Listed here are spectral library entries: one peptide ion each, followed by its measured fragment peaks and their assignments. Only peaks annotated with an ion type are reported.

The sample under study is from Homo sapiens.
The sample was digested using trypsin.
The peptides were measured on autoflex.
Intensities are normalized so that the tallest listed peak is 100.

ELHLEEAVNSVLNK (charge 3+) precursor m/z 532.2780
215.137 19 a2
329.178 23 y6-NH3++
374.239 17 y3
376.189 26 b6++
378.724 20 y7-NH3++
380.196 16 b3
493.271 20 b4
560.337 55 y5
622.317 15 b5
657.348 19 y6-NH3
674.375 55 y6
733.357 28 b6-H2O
756.416 18 y7-NH3
773.442 30 y7
822.398 100 b7
921.474 19 b8
Probability correct: 99%

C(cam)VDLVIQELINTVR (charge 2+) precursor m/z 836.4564
232.110 27 a2
260.109 8 b2
328.185 14 int. VDL
375.130 82 b3
375.238 5 y3
427.256 5 int. VDLV
460.220 19 a4
488.214 92 b4
489.275 36 y4
559.289 29 a5
587.283 76 b5
602.360 54 y5
700.370 20 b6
715.444 46 y6
827.455 13 parent-H2O++
844.489 55 y7
955.522 6 y8-NH3
957.468 16 b8
972.545 100 y8
1068.598 5 y9-NH3
1070.552 11 b9
1085.628 91 y9
1184.698 39 y10
1297.780 8 y11
1412.796 10 y12
Probability correct: 99%